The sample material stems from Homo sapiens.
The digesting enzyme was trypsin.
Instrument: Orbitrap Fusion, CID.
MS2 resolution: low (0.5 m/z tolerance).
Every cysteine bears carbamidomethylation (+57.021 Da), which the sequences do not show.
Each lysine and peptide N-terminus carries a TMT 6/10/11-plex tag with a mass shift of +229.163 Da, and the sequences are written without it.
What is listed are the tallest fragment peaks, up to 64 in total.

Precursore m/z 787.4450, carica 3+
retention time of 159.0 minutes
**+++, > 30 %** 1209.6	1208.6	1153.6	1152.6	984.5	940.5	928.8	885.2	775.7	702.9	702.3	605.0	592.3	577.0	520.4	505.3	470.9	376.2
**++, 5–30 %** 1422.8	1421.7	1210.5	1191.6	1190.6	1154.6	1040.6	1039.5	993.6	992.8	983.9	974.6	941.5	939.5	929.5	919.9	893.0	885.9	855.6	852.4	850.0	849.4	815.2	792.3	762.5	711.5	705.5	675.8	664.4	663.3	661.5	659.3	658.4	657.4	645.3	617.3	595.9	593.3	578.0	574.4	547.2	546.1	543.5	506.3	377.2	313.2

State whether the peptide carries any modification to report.
Modifications to report: none.

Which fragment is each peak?
* 376.2 = y1 +K
* 505.3 = y2 +E
* 592.3 = y3 +S
* 663.3 = y4 +A
* 792.3 = y5 +E
* 939.5 = y6 +F
* 1208.6 = y9 +PTA
* 605.0 = y9²⁺
* 661.5 = y10²⁺ +L
* 775.7 = y12²⁺ +EV
* 852.4 = y14²⁺ +PG
* 543.5 = b3 +TVL
* 657.4 = b4 +N
* 940.5 = b7 +PGE
* 1039.5 = b8 +V
* 520.4 = b8²⁺
* 1152.6 = b9 +L
* 577.0 = b9²⁺
* 675.8 = b11²⁺ +PT
* 1421.7 = b12 +A
* 711.5 = b12²⁺
* 849.4 = b14²⁺ +FE
* 885.2 = b15²⁺ +A
* 928.8 = b16²⁺ +S
* 574.4 = y3-H2O
* 645.3 = y4-H2O
* 1190.6 = y9-H2O
* 1191.6 = y9-NH3
* 595.9 = y9-H2O²⁺
* 377.2 = y1 13C
* 506.3 = y2 13C
* 593.3 = y3 13C
* 658.4 = b4 13C
* 664.4 = y4 13C
* 941.5 = b7 13C
* 1040.6 = b8 13C
* 1153.6 = b9 13C
* 1209.6 = y9 13C
* 1422.8 = b12 13C

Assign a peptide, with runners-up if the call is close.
{"TVLNPGEVLPTAFEASEK": 0.99}

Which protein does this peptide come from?
Tubulointerstitial nephritis antigen-like (TINAGL1, Q9GZM7), residues 195 to 212.

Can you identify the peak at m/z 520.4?
That peak, m/z 520.4, is b8²⁺: the first 8 residues (TVLNPGEV), charge 2+.

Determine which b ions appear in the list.
b3, b4, b7, b8, b9, b11, b12, b14, b15 and b16.

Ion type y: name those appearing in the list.
y1, y2, y3, y4, y5, y6, y9, y10, y12 and y14.